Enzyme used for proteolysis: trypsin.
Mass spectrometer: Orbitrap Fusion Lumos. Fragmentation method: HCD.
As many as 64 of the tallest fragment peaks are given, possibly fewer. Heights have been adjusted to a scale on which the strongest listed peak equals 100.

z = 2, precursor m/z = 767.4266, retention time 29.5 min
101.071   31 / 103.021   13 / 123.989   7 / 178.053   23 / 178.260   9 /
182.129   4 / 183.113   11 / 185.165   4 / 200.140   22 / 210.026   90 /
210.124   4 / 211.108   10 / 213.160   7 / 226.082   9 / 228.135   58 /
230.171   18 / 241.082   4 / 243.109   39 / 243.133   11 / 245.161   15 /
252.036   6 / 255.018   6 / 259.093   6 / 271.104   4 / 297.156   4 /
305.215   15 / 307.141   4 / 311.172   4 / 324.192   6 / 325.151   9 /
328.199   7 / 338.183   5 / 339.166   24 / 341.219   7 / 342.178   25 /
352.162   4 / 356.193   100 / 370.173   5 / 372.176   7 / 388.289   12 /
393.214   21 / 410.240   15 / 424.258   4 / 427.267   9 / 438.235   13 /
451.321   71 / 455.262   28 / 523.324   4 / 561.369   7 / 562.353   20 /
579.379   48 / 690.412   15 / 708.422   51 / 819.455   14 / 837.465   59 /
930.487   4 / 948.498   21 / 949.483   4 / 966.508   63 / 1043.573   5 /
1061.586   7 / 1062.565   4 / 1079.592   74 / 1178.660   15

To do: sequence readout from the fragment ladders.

The 2+ precursor at m/z 767.4266 corresponds to a neutral mass of 1532.839 Da.

Stepping through the y ions from the C-terminus, beginning from water plus a proton (19.018):
y1 451.321: +432.303 = K(+304.21)
y2 579.379: +128.058 = Q
y3 708.422: +129.043 = E
y4 837.465: +129.043 = E
y5 966.508: +129.043 = E
y6 1079.592: +113.084 = L/I
y7 1178.660: +99.068 = V
Step from the last y ion to MH+: 355.19 = an open gap

The b series goes from the N-terminus, and its starting value is a proton (1.007):
b2 228.135: +227.128 = possibly A + R, or L/I + N, or Q + V
b3 356.193: +128.058 = Q
b4 455.262: +99.069 = V

From these steps alone: (227.128 Da)QVLEEEQK[TMTpro]. L is written for L/I.

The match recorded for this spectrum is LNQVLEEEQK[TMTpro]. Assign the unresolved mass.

227.128 Da is LN, whose residues add up to 227.127.
Peptide mass: 1532.837 Da (calculated).

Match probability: 0.99
Marked peaks: 101.071 imm Q, 185.165 int(VL-CO), 200.140 a2+, 210.124 b2-H2O+, 211.108 b2-NH3+, 213.160 int(VL), 228.135 b2+, 241.082 int(EE-H2O), 243.109 int(NQ), 243.133 int(LE), 259.093 int(EE), 305.215 tag ion, 328.199 a3+, 338.183 b3-H2O+, 339.166 b3-NH3+, 341.219 int(QVL), 342.178 int(NQV), 356.193 b3+, 372.176 int(LEE), 427.267 a4+, 438.235 b4-NH3+, 451.321 y1+, 455.262 b4+, 561.369 y2-H2O+, 562.353 y2-NH3+, 579.379 y2+, 690.412 y3-H2O+, 708.422 y3+, 819.455 y4-H2O+, 837.465 y4+, 948.498 y5-H2O+, 949.483 y5-NH3+, 966.508 y5+, 1061.586 y6-H2O+, 1062.565 y6-NH3+, 1079.592 y6+, 1178.660 y7+